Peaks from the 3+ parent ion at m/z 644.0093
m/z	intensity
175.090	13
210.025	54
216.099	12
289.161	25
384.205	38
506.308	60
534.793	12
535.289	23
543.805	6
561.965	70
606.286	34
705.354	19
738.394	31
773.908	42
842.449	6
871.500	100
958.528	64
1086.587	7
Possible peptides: {"VFHAGTALKDGKVTTN(deam)GGR": 0.90}
Chemical formula: C83H136N26O27; Theoretical neutral mass: 1929.0068 Da; Mass error: -0.4 ppm; Explained intensity: 43%; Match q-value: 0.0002; Protein match: Phosphoribosylamine--glycine ligase (purD, Q88DK2); Protein's organism: Pseudomonas putida; Residues the ladder does not order: V1-F2, G5-K12, T14-N16, G17-R19
Fragment assignments:
m/z 289.16: y_3
m/z 384.21: b_3
m/z 561.97: y_17+++
m/z 606.29: y_6
m/z 705.35: y_7
m/z 738.39: y_15++
m/z 773.91: y_16++
m/z 842.45: y_17++

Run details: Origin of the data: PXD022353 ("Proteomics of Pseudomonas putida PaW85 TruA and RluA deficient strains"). The sample derives from Pseudomonas putida KT2440. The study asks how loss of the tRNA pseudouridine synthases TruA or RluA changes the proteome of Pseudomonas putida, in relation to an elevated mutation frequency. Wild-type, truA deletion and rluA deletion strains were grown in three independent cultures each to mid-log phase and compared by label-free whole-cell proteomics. Sample details: strain: PaW85 (KT2440 isogenic); material: whole cells; genotype: rluA deletion; medium: M9 glucose + casamino acids; time: mid-log phase. The protease used was trypsin. The experiment used LTQ Orbitrap XL as its mass spectrometer.